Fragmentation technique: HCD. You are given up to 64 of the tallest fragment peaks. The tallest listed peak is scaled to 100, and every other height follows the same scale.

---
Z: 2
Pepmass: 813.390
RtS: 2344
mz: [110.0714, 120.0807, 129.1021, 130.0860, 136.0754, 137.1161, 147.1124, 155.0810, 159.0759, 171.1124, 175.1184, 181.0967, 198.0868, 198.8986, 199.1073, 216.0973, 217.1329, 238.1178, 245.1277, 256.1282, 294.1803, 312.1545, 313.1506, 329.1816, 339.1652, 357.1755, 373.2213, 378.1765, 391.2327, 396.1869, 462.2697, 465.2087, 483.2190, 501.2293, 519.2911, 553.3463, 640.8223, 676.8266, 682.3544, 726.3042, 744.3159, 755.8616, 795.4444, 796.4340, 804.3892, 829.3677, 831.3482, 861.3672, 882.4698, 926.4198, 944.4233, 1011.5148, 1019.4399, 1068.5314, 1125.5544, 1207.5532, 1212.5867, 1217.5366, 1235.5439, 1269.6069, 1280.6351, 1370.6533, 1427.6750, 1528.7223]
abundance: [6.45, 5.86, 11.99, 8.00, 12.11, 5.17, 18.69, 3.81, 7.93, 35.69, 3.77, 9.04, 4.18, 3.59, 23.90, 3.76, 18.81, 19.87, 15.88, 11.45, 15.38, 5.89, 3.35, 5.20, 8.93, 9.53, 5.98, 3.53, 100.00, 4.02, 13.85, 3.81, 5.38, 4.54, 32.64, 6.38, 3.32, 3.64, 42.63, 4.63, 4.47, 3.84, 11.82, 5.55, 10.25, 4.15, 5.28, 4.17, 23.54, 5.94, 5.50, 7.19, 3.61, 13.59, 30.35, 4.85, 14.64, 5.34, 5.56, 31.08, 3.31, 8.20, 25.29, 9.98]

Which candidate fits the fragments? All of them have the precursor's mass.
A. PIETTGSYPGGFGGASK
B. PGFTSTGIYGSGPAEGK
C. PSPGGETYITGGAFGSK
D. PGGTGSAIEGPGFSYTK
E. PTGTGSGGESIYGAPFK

Which one? E, PTGTGSGGESIYGAPFK. b and y ions matched to peaks: 3 for A, 3 for B, 4 for C, 4 for D and 24 for E.

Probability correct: 0.99
Fragment matches:
147.1124: y1+
294.1803: y2+
391.2327: y3+
462.2697: y4+
519.2911: y5+
682.3544: y6+
795.4444: y7+
882.4698: y8+
1011.5148: y9+
1068.5314: y10+
1125.5544: y11+
1212.5867: y12+
1269.6069: y13+
1370.6533: y14+
1427.6750: y15+
1528.7223: y16+
199.1073: b2+
256.1282: b3+
357.1755: b4+
501.2293: b6+
744.3159: b9+
831.3482: b10+
944.4233: b11+
1235.5439: b14+
129.1021: y1-H2O+
130.0860: y1-NH3+
373.2213: y3-H2O+
676.8266: y14-H2O++
755.8616: y16-H2O++
181.0967: b2-H2O+
238.1178: b3-H2O+
339.1652: b4-H2O+
396.1869: b5-H2O+
483.2190: b6-H2O+
726.3042: b9-H2O+
926.4198: b11-H2O+
1217.5366: b14-H2O+
171.1124: a2+
329.1816: a4+
1207.5532: a14+
804.3892: precursor-H2O++
159.0759: int TG
198.0868: int GTG-H2O
216.0973: int GTG
217.1329: int PF-CO
245.1277: int PF
120.0807: F immonium
136.0754: Y immonium